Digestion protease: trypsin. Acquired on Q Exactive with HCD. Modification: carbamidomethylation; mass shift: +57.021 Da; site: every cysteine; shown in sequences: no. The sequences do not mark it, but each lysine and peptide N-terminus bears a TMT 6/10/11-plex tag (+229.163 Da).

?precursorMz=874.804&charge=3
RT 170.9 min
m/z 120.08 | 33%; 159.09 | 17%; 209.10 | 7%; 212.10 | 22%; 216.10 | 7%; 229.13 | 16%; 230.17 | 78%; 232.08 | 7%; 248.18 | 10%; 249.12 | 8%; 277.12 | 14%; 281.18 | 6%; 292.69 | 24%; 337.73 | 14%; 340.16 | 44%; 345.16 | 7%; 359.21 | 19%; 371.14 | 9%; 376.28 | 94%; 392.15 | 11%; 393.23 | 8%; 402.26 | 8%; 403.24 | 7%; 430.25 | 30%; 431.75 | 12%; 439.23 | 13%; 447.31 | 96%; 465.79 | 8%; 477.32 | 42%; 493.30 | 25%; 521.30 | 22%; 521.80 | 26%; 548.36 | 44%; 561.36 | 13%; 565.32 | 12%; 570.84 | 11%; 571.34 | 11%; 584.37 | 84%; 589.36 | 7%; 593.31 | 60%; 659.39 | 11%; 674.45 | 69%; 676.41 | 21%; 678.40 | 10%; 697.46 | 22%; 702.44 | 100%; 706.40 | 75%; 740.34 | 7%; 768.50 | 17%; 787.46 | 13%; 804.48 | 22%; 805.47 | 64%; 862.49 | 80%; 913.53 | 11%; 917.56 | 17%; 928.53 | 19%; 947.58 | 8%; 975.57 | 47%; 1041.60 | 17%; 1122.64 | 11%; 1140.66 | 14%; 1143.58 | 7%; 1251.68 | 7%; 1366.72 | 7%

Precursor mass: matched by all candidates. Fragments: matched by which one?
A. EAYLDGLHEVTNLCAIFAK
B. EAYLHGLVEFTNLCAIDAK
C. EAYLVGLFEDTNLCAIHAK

Best fit: C
Totals of matched b and y ions: 6 for A, 6 for B and 18 for C.

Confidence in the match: confident, 99%
Peak labels: 376.28 y1; 447.31 y2; 584.37 y3; 292.69 y3^2; 697.46 y4; 768.50 y5; 928.53 y6; 521.30 y7^2; 359.21 b1; 430.25 b2; 593.31 b3; 706.40 b4; 805.47 b5; 862.49 b6; 975.57 b7; 1122.64 b8; 1251.68 b9; 1366.72 b10; 787.46 b5-H2O; 402.26 a2; 565.32 a3; 678.40 a4; 947.58 a7; 209.10 internal HA; 216.10 internal TN; 232.08 internal CA; 249.12 internal FE-CO; 277.12 internal FE; 345.16 internal LCA; 392.15 internal FED; 120.08 imm. F; 230.17 cleaved tag; 521.80 y7^2+i